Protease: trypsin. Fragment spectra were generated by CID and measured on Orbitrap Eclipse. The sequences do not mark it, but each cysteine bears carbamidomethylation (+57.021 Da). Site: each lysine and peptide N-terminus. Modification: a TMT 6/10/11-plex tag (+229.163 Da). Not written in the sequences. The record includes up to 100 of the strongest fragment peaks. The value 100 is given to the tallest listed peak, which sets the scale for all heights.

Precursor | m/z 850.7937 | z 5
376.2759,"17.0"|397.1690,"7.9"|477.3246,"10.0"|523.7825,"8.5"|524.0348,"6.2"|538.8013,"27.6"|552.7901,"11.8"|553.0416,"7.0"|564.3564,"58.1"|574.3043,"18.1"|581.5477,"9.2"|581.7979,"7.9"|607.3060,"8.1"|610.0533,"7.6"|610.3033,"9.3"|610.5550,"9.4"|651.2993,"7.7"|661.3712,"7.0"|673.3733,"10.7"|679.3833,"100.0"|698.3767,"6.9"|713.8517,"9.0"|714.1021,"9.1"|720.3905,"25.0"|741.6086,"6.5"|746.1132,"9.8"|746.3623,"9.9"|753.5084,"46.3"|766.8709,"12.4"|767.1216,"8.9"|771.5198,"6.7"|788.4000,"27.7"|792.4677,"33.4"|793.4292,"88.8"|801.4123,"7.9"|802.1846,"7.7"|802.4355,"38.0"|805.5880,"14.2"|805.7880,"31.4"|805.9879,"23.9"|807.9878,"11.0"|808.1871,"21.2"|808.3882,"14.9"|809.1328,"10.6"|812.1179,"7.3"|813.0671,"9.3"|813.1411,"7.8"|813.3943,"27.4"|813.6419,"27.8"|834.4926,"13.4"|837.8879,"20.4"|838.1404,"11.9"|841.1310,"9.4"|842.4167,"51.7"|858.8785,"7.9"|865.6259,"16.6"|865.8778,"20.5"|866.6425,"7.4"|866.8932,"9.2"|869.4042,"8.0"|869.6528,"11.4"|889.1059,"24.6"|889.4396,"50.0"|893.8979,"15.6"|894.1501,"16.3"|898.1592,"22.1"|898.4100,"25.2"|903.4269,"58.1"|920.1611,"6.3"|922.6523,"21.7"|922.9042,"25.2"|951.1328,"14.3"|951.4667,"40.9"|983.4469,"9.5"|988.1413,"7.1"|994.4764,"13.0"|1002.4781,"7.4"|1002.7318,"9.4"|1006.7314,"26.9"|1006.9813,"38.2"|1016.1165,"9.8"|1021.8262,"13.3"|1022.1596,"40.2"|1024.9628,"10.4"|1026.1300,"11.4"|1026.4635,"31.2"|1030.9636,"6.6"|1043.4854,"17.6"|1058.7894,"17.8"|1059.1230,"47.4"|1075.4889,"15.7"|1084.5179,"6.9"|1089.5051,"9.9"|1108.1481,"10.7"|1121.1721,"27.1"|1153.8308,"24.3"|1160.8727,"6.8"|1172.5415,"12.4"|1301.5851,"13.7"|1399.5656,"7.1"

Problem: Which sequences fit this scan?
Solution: TNEVDDWT[Phospho]EWLDDDDEKREDEFHIDSTK - 0.99

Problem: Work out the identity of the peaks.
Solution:
376.2759 y1
477.3246 y2
564.3564 y3
679.3833 y4
792.4677 y5
538.8013 y7++
813.0671 y16+++
889.1059 y18+++
951.1328 y19+++
574.3043 b3
673.3733 b4
788.4000 b5
903.4269 b6
1089.5051 b7
1399.5656 b9
1058.7894 b21+++
661.3712 y4-H2O
1172.5415 b8-H3PO4
1301.5851 b9-H3PO4
889.4396 y18+++ isotope
951.4667 y19+++ isotope
1059.1230 b21+++ isotope

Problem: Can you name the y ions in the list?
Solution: y1, y2, y3, y4, y5, y7, y16, y18 and y19.

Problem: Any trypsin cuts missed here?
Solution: 2, on the C-terminal side of K17 and R18.